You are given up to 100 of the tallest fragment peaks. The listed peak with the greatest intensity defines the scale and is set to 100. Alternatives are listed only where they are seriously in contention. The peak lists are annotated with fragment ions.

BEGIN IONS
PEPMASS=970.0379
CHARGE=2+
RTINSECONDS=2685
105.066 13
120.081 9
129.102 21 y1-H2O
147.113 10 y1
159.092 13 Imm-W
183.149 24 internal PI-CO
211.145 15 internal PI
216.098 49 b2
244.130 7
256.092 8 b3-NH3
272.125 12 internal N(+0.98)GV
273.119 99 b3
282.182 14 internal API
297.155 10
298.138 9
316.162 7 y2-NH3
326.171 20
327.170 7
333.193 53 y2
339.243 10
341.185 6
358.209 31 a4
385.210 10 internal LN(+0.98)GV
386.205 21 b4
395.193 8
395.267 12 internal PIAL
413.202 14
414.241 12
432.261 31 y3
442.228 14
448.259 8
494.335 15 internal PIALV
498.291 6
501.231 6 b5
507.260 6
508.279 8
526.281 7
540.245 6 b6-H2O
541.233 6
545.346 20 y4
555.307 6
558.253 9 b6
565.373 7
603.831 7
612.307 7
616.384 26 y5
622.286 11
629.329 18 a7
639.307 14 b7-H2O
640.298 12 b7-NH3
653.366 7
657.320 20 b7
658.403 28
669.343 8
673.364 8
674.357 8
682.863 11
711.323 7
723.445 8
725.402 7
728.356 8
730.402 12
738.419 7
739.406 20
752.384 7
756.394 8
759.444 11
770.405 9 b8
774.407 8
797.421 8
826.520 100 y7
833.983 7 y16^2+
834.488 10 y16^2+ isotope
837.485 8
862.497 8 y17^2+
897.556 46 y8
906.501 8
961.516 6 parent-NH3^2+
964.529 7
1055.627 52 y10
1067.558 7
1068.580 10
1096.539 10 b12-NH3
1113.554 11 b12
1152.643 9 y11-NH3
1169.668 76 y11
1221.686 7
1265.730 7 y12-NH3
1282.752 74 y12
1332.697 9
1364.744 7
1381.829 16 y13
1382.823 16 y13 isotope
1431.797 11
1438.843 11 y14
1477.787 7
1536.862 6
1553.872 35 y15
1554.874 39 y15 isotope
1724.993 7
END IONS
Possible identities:
  SQGLN(+0.98)GVLNSAAPIALVWK, high
PTMs: deamidation on N5
Precursor error: +2.0 ppm
Intensity explained: 70%
Cleavages seen: 15 of 18
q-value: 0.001
Protein: Membrane protein insertase YidC (yidC, F0RH16)
Residues the ladder does not order: S1-Q2, S10-A11, P13-I14

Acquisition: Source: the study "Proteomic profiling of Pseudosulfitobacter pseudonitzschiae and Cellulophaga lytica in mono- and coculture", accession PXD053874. Organisms in this study: Cellulophaga lytica and Pseudosulfitobacter pseudonitzschiae. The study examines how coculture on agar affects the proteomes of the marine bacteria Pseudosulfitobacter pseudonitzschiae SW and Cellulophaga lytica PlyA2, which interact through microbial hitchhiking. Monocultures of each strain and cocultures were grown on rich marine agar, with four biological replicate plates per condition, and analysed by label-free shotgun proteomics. Recorded for this sample: material: cells from agar colonies; medium: RMAR agar (1.2% agar). Proteins were digested with trypsin. For these measurements the instrument was Orbitrap Exploris 480 and fragmentation was done by HCD.